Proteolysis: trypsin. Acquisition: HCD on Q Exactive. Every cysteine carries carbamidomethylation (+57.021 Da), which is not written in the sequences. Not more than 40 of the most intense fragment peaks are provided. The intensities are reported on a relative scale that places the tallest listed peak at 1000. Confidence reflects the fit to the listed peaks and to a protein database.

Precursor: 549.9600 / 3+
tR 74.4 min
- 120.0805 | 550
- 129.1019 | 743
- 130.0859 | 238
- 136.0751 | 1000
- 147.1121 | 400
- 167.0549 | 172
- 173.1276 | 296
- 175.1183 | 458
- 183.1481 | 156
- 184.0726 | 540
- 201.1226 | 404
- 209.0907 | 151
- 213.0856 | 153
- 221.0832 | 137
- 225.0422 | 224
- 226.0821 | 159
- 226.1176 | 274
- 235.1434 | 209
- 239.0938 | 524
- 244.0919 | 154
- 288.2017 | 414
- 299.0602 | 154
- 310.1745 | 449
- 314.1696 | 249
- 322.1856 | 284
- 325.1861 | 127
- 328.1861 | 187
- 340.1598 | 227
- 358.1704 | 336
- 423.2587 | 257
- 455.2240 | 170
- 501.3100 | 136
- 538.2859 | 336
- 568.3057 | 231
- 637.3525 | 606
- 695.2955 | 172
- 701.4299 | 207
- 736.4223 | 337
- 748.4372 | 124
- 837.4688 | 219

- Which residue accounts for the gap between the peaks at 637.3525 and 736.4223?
  That is a gap of 99.0698, so it matches valine (V) (residue mass 99.0684).

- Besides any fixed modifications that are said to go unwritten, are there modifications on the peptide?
  No, none to report.

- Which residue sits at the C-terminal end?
  Lysine, K.

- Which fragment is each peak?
  147.11: y1 +K, 310.17: y2 +Y, 423.26: y3 +L, 538.29: y4 +D, 637.35: y5 +V, 736.42: y6 +V, 837.47: y7 +T, 358.17: b3 +NKD, 455.22: b4 +P, 568.31: b5 +L, 129.10: y1-H2O, 130.09: y1-NH3, 226.12: b2-NH3, 340.16: b3-H2O, 173.13: internal TV-CO, 201.12: internal TV, 213.09: internal DP, 226.08: internal NE-H2O, 244.09: internal NE, 314.17: internal VVD, 325.19: internal PLN, 328.19: internal VDL, 136.08: imm Y

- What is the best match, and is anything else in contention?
  NKDPLNETVVDLYK
ID confidence: 99%
Competing matches: n/a

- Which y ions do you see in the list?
  y1, y2, y3, y4, y5, y6 and y7.

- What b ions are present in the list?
  b3, b4 and b5.

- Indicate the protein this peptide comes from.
  Myosin-7 (MYH7, P79293), residues 597 to 610 (other genes whose proteins hold it: 15).